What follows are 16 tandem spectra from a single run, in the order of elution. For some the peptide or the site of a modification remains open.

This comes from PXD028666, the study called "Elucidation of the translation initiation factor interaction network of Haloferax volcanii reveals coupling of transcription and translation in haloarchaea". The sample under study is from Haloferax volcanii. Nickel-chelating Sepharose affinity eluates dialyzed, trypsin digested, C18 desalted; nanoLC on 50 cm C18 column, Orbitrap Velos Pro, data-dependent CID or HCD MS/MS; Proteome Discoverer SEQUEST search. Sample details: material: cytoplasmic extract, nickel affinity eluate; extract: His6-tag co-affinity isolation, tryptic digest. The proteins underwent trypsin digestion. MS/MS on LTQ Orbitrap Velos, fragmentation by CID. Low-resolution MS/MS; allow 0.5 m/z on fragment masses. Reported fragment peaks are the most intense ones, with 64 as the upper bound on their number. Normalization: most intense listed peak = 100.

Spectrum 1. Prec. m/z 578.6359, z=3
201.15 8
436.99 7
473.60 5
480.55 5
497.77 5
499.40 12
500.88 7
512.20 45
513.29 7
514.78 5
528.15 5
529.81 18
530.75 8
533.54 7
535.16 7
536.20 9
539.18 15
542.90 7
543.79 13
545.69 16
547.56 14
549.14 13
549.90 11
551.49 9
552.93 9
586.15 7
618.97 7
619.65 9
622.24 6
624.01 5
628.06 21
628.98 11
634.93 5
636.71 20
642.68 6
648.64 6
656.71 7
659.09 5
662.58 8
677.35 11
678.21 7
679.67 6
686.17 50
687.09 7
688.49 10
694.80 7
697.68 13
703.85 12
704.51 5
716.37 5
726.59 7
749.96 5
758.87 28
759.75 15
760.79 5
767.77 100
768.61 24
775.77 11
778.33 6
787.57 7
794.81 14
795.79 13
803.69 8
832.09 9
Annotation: 767.77 y13^2 | 686.17 y12^2 | 512.20 y13^3 | 636.71 y11^2 | 529.81 y9^2 | 794.81 b14^2 | 688.49 y5 | 832.09 y14^2 | 201.15 b2 | 436.99 y7^2
ID: AEYVGRGELAERQQK
Confidence in the match: 99%
Calculated mass: 1732.8856 Da; From protein: DNA repair and recombination protein RadA (radA, Q48328); Location: 239-253; Organism: Haloferax volcanii

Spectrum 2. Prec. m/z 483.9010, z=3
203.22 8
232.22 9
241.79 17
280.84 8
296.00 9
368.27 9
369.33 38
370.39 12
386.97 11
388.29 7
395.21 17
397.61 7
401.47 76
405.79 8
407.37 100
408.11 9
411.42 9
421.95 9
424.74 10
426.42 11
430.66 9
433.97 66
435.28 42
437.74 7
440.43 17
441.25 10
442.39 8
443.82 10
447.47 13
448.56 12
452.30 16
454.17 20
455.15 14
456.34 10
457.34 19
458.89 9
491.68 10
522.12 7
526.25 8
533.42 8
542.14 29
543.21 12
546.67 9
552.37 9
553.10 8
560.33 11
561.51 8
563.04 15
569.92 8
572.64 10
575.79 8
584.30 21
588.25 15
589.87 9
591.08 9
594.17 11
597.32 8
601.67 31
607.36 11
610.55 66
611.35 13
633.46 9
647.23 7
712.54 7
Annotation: 433.97 y8^2 | 610.55 y11^2 | 369.33 y3 | 542.14 y10^2 | 584.30 b5 | 370.39 y3 isotope | 368.27 b3 | 232.22 y2 | 203.22 a2 | 712.54 y6
ID: MVHTDGPTELHGR
Confidence in the match: 99%
Calculated mass: 1448.6830 Da

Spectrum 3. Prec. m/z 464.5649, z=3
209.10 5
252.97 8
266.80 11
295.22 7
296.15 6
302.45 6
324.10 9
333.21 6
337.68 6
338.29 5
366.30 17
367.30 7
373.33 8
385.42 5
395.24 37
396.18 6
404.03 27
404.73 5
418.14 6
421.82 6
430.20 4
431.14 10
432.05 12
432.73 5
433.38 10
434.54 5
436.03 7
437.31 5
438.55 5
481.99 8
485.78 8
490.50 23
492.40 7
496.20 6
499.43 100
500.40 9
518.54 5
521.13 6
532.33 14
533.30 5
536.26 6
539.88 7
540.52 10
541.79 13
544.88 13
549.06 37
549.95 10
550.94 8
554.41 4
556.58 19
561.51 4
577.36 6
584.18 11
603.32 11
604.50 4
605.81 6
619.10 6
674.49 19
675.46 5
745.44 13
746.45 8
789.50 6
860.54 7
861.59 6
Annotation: 395.24 b8^2 | 490.50 y4 | 674.49 y6 | 532.33 b5 | 544.88 y10-H2O^2 | 603.32 y5 or y11^2 | 431.14 y8^2 | 433.38 b4 | 860.54 y8 | 789.50 b8 | 533.30 b5 isotope | 675.46 y6 isotope
ID: GEVM[+15.9949]VGEAIDISR
Confidence in the match: 90%
Calculated mass: 1390.6762 Da; From protein: Imm-5-like domain-containing protein (GOC85_10010, A0A847TR18); Location: 57-69; Organism: Haloferax volcanii

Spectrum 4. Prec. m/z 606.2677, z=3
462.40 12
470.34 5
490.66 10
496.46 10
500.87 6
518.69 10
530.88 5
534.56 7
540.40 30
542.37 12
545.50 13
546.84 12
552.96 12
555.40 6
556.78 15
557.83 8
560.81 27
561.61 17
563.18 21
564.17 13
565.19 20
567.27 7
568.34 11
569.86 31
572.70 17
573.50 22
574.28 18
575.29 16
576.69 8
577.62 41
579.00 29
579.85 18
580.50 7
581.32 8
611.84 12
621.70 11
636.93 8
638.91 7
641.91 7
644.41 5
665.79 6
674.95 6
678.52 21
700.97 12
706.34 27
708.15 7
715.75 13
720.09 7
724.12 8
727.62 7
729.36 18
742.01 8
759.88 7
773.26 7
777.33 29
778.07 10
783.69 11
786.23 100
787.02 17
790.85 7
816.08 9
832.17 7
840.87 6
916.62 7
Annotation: 786.23 y13^2 | 540.40 y9^2 | 678.52 y11^2
ID: M[+15.9949]VNTFEASEHHDLDR
Confidence in the match: 70%

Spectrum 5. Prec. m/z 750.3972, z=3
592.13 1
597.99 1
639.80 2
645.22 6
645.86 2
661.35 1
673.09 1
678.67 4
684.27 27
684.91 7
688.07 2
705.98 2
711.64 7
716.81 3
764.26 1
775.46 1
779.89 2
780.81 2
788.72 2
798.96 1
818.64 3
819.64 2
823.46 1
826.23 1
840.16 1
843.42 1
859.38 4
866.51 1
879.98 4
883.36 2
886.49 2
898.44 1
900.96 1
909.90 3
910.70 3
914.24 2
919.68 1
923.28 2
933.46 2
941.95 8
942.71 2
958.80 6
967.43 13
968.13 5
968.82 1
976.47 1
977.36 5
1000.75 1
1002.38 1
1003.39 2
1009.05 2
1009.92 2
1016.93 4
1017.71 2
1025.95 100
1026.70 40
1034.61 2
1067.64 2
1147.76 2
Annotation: 1025.95 y20^2 | 684.27 y20^3 | 941.95 y18^2 | 958.80 b19^2 | 1147.76 y11 | 1034.61 y10
ID: AKPAGETATFKITDRGLSATDV
Confidence in the match: 99%
Calculated mass: 2248.1699 Da; From protein: DNA repair and recombination protein RadB (radB, A0A6C0UUY7); Location: 208-229; Organism: Haloferax volcanii

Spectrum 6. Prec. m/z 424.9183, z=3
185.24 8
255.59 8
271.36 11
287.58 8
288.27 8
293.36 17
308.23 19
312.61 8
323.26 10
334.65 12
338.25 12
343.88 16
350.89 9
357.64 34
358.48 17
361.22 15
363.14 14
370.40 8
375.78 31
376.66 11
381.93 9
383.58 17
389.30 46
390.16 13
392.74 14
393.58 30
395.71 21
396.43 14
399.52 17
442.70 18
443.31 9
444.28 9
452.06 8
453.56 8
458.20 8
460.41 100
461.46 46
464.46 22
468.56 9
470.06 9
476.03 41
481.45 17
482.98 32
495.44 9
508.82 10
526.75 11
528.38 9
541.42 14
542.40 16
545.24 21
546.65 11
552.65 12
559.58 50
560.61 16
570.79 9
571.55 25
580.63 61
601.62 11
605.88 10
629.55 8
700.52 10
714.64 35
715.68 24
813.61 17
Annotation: 460.41 y4 | 580.63 y10^2 | 559.58 y5 | 389.30 y3 | 714.64 b6 | 357.64 b6^2 | 393.58 y7^2 | 545.24 y9^2 | 293.36 b5^2 | 813.61 b7 | 560.61 y5 isotope | 390.16 y3 isotope | 185.24 b2 | 288.27 y2
ID: IARFPEVATLR
Confidence in the match: 99%
Calculated mass: 1271.7350 Da; From protein: Lrp/AsnC family transcriptional regulator (FQA18_14310, A0A558G8A8); Location: 85-95; Organism: Haloferax volcanii

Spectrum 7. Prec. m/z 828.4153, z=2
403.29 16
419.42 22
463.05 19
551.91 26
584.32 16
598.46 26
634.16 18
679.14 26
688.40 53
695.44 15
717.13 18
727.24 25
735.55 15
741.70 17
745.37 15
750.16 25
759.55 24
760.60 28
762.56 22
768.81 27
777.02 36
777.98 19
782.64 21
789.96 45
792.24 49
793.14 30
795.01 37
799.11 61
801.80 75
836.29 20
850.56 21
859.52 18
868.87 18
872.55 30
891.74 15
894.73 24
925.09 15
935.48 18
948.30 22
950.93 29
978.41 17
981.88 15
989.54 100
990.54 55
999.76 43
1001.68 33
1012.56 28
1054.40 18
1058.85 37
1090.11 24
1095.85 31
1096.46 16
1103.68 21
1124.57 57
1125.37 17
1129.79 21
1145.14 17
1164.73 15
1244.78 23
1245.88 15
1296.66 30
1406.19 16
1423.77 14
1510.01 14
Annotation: 688.40 y6 | 1058.85 y10 | 1001.68 y9 | 872.55 y8 | 598.46 b6 | 759.55 y7 | 1244.78 y12 | 1129.79 y11 | 403.29 y3 | 1245.88 y12 isotope
ID: [-17.0265]-QATKDAGEIAGLDVER
Confidence in the match: 90%
Calculated mass: 1654.8162 Da; From protein: Chaperone protein DnaK (dnaK, Q2A7J1); Location: 131-146; Organism: Haloferax volcanii

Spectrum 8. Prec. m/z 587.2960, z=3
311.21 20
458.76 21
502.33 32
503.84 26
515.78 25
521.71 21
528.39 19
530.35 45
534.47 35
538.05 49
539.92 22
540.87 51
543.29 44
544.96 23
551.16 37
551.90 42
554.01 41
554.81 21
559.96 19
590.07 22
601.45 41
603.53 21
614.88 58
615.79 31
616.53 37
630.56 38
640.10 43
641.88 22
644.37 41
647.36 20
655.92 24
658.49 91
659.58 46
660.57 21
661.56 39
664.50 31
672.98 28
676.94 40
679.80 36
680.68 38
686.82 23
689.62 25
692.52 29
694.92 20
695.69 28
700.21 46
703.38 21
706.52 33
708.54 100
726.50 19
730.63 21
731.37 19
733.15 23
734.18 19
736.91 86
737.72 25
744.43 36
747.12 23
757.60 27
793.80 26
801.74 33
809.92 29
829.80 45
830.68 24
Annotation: 708.54 b14^2 | 658.49 y8 | 736.91 b15^2 | 659.58 y8 isotope | 530.35 y6 | 551.90 b9^2 | 601.45 y7 | 644.37 b12^2 | 502.33 b8^2 | 672.98 b13^2 | 757.60 y9 | 793.80 b16^2 | 311.21 b2
ID: M[+15.9949]YEHDVIVVGAGGAGLR
Confidence in the match: 99%
Calculated mass: 1758.8723 Da

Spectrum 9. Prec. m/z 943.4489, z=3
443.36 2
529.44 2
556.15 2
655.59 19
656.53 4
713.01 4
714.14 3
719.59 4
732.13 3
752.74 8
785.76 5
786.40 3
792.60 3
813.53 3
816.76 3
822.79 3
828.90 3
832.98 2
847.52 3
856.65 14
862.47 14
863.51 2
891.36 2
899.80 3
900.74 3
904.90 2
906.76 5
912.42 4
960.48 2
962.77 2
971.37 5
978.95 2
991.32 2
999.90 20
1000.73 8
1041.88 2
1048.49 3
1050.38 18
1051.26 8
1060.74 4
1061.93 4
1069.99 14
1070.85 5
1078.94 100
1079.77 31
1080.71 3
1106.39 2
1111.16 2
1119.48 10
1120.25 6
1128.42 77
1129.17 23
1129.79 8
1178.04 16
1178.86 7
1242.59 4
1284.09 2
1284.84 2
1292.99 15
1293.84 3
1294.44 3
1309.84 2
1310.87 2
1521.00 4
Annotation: 1078.94 y20^2 | 1128.42 y21^2 | 999.90 y18^2 | 655.59 y11^2 | 1050.38 y19^2 | 1178.04 y22^2 | 1292.99 y24^2 | 856.65 y15^2 | 862.47 y24^3 | 1119.48 y21-NH3^2 or y21-H2O^2
ID: LMTEVVGTGTKSAEDMTREQASEAMR
Confidence in the match: 90%
Calculated mass: 2827.3150 Da

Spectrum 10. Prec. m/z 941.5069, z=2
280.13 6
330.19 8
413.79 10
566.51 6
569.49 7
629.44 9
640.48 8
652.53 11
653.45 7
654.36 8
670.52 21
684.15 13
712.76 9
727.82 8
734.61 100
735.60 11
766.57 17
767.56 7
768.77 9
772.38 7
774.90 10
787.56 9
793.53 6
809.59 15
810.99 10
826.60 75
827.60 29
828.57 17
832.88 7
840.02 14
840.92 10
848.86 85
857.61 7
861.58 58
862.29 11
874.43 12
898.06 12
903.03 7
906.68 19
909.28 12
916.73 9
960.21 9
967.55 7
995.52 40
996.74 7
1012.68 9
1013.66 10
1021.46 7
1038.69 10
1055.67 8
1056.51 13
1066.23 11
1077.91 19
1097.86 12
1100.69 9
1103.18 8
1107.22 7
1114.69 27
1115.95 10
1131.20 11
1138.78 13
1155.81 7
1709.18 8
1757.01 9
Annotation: 734.61 y13^2 | 848.86 y15^2 | 826.60 y7 | 809.59 b8-H2O or y7-NH3 | 684.15 y12^2 | 1056.51 b10 | 1038.69 b10-H2O or y9-NH3 | 629.44 b6 | 640.48 y5 | 1055.67 y9
ID: ADLDTLVVNDGEPIVRR
Confidence in the match: 90%
Calculated mass: 1880.9956 Da

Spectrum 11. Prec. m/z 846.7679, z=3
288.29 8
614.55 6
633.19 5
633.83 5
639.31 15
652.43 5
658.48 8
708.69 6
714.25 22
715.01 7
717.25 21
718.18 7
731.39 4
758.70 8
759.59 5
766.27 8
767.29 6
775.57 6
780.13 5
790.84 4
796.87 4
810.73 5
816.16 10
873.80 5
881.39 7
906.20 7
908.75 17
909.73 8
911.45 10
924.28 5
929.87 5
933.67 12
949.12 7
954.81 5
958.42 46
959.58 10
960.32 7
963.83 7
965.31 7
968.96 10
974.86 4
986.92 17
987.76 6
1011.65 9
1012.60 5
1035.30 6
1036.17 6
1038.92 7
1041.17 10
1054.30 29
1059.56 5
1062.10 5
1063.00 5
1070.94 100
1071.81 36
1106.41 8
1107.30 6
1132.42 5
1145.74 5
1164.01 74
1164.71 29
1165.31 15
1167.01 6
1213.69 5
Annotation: 1070.94 y20^2 | 1164.01 y22^2 | 714.25 y20^3 or b14^2 | 908.75 y17^2 | 1106.41 y21^2 | 614.55 y6
ID: LVDAPNLADGEAIM[+15.9949]RVQDAGLKPE
Confidence in the match: 90%
Calculated mass: 2537.2796 Da; From protein: DNA repair and recombination protein RadA (radA, Q48328); Location: 320-343; Organism: Haloferax volcanii

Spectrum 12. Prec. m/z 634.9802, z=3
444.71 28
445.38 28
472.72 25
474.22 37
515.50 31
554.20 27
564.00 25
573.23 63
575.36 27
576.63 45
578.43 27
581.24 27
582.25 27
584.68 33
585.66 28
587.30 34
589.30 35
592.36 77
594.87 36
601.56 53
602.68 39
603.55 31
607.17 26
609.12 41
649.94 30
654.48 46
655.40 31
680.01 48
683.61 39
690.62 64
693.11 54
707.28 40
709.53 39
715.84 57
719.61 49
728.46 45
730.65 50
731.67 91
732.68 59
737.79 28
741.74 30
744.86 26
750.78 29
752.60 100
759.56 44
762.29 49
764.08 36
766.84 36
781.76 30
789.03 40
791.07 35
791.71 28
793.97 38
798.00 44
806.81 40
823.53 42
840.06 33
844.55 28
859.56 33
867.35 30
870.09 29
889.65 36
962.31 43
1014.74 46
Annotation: 752.60 y5 | 573.23 y9^2 | 1014.74 b10 | 576.63 b11^2 | 759.56 b7 | 889.65 y6 | 589.30 y4 | 445.38 y6^2 | 472.72 b9^2 | 564.00 y9-H2O^2
ID: ERGFPGDLAAHYDWLR
Confidence in the match: 99%
Calculated mass: 1901.9173 Da

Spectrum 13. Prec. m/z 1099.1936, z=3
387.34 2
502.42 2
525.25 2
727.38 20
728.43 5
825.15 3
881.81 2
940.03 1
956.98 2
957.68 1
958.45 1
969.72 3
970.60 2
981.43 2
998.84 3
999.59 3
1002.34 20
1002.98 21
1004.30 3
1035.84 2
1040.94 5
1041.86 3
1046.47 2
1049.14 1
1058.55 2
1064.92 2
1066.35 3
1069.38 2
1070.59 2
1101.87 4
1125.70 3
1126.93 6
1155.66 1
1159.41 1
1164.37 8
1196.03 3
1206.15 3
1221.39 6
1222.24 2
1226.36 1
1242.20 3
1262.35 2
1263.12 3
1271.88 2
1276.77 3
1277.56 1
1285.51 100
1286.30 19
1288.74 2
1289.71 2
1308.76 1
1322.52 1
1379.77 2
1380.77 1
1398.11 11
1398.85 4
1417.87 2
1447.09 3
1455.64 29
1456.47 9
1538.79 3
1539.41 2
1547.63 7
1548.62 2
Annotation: 1285.51 b24^2 | 1455.64 b27^2 | 1002.98 b28^3 | 727.38 y7 | 1398.11 b26^2 | 1164.37 b22^2 | 1547.63 b29^2 | 1221.39 b23^2 | 728.43 y7 isotope | 1125.70 y10 | 969.72 y9 | 825.15 b17-H2O^2 | 1288.74 y11 | 981.43 b10 | 1289.71 y11 isotope | 970.60 y9 isotope
ID: DLGGTVHSVDEVVAGETLVEYRNQPQDPSPS
Confidence in the match: 90%
Calculated mass: 3294.5640 Da; From protein: DUF211 domain-containing protein (FQA18_07435, A0A558GBX7); Location: 69-99; Organism: Haloferax volcanii

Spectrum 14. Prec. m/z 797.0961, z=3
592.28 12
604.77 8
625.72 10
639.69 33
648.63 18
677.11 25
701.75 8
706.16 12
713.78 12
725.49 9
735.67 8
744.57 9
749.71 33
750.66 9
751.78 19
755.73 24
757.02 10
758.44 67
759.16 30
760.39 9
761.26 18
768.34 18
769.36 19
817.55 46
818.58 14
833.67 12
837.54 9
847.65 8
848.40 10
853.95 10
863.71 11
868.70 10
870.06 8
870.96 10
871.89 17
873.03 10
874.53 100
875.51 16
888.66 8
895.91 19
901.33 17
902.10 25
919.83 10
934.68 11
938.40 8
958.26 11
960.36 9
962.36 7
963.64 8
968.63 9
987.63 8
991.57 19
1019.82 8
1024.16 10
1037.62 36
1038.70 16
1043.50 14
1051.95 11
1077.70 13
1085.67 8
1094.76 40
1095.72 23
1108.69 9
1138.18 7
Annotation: 874.53 y8 | 758.44 b14^2 | 817.55 y7 | 1094.76 y10 | 1037.62 y9 | 749.71 b14-H2O^2 | 639.69 b12-H2O^2 | 677.11 b13^2 | 1095.72 y10 isotope | 761.26 y14^2 | 648.63 b12^2 | 1038.70 y9 isotope | 875.51 y8 isotope | 818.58 y7 isotope | 1051.95 b20^2 | 968.63 b9 | 604.77 y11^2
ID: KVQETGEPVITIGYGPDFAVLR
Confidence in the match: 90%
Calculated mass: 2388.2689 Da

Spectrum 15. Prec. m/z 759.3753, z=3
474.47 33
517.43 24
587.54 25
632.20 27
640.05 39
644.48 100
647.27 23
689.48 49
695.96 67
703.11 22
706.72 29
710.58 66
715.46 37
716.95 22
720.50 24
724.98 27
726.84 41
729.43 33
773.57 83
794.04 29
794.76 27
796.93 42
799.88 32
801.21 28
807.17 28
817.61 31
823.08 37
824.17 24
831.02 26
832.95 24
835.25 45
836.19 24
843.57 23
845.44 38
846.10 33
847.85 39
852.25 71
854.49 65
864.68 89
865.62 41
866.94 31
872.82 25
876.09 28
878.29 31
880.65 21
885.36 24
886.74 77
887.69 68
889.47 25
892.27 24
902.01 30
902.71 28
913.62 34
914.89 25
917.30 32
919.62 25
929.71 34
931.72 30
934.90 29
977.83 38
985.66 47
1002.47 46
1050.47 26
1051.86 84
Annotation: 644.48 y6 | 1051.86 b20^2 | 773.57 y7 | 886.74 y8 | 852.25 y16^2 | 695.96 b13^2 | 985.66 y9 | 845.44 b16^2 | 474.47 y4 | 902.01 b17^2 | 706.72 y13^2 | 1050.47 b10 | 587.54 y5
ID: SQDNEYGAGQIQVLEGLEAVR
Confidence in the match: 99%
Calculated mass: 2275.1081 Da; From protein: DNA gyrase subunit B (gyrB, D4GZ01); Location: 2-22; Organism: Haloferax volcanii

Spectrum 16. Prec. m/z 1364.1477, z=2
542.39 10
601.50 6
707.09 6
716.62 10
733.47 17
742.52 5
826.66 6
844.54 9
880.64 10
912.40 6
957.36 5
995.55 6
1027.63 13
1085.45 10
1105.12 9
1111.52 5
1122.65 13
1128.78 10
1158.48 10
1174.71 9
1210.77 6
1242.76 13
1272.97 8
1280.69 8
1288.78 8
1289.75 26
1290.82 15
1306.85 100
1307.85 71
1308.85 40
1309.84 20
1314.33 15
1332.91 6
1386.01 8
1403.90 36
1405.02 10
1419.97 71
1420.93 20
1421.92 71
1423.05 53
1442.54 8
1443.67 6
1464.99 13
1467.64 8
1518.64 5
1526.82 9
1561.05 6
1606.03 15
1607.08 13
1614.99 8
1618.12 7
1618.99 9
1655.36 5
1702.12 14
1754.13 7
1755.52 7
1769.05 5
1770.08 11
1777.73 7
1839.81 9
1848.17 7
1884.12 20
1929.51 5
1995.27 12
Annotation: 1306.85 y12 | 1421.92 b13 | 1307.85 y12 isotope | 1419.97 y13 | 1423.05 b13 isotope | 1403.90 b13-H2O | 1289.75 y12-NH3 | 1420.93 y13 isotope | 1884.12 y17 | 733.47 y7 | 1606.03 y15 | 1607.08 y15 isotope | 1122.65 b10 | 1995.27 b18 | 880.64 y8 | 716.62 y7-NH3 | 844.54 b8 | 1288.78 y12-H2O | 1848.17 b17 | 1618.12 b15 | 995.55 y9 | 826.66 b8-H2O | 1769.05 y16
ID: ATKDTLTIDYSVLPVDDFGPLADM[+15.9949]N
Confidence in the match: 90%
Calculated mass: 2726.2997 Da; From protein: Putative nickel-responsive regulator (nikR, A0A558G1C1); Location: 118-142; Organism: Haloferax volcanii